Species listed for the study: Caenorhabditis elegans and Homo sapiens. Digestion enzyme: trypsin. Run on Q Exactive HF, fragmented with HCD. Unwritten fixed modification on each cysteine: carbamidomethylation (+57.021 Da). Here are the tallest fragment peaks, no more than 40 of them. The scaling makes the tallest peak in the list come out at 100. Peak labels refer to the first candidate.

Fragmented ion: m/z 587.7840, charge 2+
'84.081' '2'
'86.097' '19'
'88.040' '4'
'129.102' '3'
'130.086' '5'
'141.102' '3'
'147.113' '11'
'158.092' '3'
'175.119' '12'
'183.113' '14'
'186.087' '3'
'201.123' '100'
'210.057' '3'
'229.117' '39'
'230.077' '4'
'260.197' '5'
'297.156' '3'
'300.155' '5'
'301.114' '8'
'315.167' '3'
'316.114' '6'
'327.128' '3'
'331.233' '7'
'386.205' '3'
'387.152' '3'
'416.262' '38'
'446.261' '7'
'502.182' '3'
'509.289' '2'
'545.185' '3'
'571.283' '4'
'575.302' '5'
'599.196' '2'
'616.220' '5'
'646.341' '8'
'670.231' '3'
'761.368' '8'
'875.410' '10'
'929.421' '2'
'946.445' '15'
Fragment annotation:
- 147.113: y1+
- 260.197: y2+
- 331.233: y3+
- 446.261: y4+
- 575.302: y5+
- 646.341: y6+
- 761.368: y7+
- 875.410: y8+
- 946.445: y9+
- 229.117: b2+
- 300.155: b3+
- 129.102: y1-H2O+
- 130.086: y1-NH3+
- 929.421: y9-NH3+
- 88.040: a1+
- 201.123: a2+
- 158.092: int(AN-CO)
- 186.087: int(AN)
- 230.077: int(ND)
- 301.114: int(AND)
- 316.114: int(DAE)
- 387.152: int(AEDA)
- 84.081: immonium K-NH3
- 86.097: immonium L/I
Candidate: DLANDAEDAIK (99%)
Modifications: none | Theoretical neutral mass: 1173.5513 Da | Precursor error: +1.8 ppm | Bond coverage: 9 of 10 | Observed mass: 1173.553 Da